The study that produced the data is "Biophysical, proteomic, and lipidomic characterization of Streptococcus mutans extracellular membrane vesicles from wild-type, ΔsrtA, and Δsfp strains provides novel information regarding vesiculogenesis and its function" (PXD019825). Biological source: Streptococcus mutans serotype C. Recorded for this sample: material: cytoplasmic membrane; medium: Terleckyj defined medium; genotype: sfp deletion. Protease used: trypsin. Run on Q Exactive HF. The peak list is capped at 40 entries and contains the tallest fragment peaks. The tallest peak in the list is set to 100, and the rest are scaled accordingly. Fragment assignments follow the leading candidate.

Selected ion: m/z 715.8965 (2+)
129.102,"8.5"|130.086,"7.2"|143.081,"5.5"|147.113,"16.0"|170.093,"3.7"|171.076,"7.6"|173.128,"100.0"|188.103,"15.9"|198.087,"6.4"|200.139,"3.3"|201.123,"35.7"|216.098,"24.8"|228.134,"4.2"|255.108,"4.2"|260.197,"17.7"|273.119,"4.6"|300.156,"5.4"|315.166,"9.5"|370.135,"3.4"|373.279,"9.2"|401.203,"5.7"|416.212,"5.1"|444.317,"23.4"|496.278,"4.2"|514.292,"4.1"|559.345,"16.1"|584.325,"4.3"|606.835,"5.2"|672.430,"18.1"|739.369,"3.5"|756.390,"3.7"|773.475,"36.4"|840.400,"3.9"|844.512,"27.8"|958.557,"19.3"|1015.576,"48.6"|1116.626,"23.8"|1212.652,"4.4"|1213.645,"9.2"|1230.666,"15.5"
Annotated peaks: [(129.102, "y1-18"), (130.086, "y1-17"), (147.113, "y1"), (173.128, "a2"), (188.103, "internal NT-28"), (198.087, "internal NT-18"), (200.139, "internal LN-28"), (201.123, "b2"), (216.098, "internal NT"), (228.134, "internal LN"), (255.108, "internal NTG-18"), (260.197, "y2"), (273.119, "internal NTG"), (300.156, "internal LDA"), (315.166, "b3"), (373.279, "y3"), (401.203, "internal ATLD"), (416.212, "b4"), (444.317, "y4"), (559.345, "y5"), (606.835, "y12-18^2+"), (672.430, "y6"), (773.475, "y7"), (844.512, "y8"), (958.557, "y9"), (1015.576, "y10"), (1116.626, "y11"), (1212.652, "y12-18"), (1213.645, "y12-17"), (1230.666, "y12")]
Top hit: SLNTGNATLDALLK - secure, 99%
Chemical formula: C61H107N17O22 | Calculated mass: 1429.7777 Da | Precursor mass error: +0.6 ppm | Backbone bonds with an ion: 12 of 13 | Order taken from the database: S1-L2